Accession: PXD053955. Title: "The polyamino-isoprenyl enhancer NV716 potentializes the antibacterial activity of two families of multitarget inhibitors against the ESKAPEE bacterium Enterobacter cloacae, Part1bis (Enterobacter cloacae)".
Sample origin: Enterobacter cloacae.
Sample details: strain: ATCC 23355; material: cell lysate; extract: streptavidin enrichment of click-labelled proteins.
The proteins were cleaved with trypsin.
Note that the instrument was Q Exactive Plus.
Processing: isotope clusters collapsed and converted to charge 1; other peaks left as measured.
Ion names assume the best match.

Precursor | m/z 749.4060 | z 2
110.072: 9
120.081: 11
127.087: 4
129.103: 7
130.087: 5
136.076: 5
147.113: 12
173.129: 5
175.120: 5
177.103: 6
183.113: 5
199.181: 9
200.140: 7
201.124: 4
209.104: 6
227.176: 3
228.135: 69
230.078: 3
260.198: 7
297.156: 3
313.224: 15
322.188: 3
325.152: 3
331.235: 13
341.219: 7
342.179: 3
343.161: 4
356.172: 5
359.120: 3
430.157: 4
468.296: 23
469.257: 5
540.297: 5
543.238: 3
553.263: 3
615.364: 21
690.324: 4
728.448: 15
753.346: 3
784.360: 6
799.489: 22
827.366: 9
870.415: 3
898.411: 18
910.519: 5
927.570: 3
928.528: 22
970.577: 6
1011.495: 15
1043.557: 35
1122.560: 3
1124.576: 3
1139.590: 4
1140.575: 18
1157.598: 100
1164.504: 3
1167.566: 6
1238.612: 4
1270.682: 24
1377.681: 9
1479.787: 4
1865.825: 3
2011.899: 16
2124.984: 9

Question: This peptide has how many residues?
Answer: Length: 14 residues.

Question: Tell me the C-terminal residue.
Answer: K, that is, lysine.

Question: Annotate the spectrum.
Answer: y1 (147.113), y2 (260.198), y3 (331.235), y4 (468.296), y5 (615.364), y6 (728.448), y7 (799.489), y8 (928.528), y9 (1043.557), y10 (1157.598), y11 (1270.682), b3 (228.135), b4 (341.219), b12 (1238.612), y1-H2O (129.103), y1-NH3 (130.087), y3-H2O (313.224), y8-H2O (910.519), y10-H2O (1139.590), y10-NH3 (1140.575), b6-NH3 (553.263), b8-NH3 (753.346), a3 (200.140), int. LI-CO (199.181), int. HA (209.104), int. LI (227.176), int. ND (230.078), int. HAL (322.188), int. IND (343.161), int. FHA (356.172), int. NDE (359.120), int. NDEA (430.157), int. ALFH (469.257), immonium H (110.072), immonium F (120.081)

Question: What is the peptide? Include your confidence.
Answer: GGLINDEALFHALK [very high, 99%]

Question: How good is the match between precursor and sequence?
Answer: Expected m/z 749.4066; deviation -0.9 ppm.

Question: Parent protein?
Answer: Hydroxyacid dehydrogenase (HWQ14_06310, A0A7H8UBS4), residues 234 to 247.

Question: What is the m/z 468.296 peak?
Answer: m/z 468.296 = y4; the last 4 residues (HALK), charge 1+.